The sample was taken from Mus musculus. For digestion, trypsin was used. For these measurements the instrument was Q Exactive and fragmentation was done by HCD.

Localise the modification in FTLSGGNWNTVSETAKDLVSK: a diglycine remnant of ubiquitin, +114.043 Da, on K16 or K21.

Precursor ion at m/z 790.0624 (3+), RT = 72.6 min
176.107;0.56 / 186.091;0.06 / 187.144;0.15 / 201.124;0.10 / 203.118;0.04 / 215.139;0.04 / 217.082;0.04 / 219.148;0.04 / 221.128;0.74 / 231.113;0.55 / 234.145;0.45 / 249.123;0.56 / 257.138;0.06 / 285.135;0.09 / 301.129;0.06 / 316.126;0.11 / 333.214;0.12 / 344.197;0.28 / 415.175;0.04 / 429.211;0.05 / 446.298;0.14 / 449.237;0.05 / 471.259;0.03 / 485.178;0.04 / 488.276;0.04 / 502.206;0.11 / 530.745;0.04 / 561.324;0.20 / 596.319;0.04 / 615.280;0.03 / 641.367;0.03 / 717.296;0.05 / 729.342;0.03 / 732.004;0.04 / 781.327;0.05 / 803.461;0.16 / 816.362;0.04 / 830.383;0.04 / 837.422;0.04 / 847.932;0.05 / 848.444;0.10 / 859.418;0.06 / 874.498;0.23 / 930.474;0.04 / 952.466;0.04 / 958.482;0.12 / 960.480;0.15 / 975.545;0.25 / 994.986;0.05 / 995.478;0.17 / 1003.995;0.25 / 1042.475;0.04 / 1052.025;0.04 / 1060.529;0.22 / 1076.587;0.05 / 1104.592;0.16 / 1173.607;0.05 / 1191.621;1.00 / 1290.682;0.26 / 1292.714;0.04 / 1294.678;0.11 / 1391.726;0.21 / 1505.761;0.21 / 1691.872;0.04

The peptide is FTLSGGNWNTVSETAK[+114.0429]DLVSK; the site is K16. Checked against y2 at 234.145, y4 at 446.298 and y5 at 561.324: K16 fits, no fit for K21.

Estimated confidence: almost certain
Annotation:
internal LS 201.124
y4-NH3++ 215.139
internal SE 217.082
a2 221.128
b2-H2O 231.113
y2 234.145
b2 249.123
internal NW 301.129
internal SGGN 316.126
y3 333.214
b3-H2O 344.197
internal NWN 415.175
internal AK[+114.0429]D 429.211
y4 446.298
b4 449.237
internal K[+114.0429]DL 471.259
y8++ 488.276
y5 561.324
y10++ 596.319
y6 803.461
y14-H2O++ 837.422
y7 874.498
y17++ 960.480
y8 975.545
y18-H2O++ 994.986
y18-NH3++ 995.478
y18++ 1003.995
y19-NH3++ 1052.025
y19++ 1060.529
y9 1104.592
y10-H2O 1173.607
y10 1191.621
y11 1290.682
y12 1391.726
y13 1505.761
y14 1691.872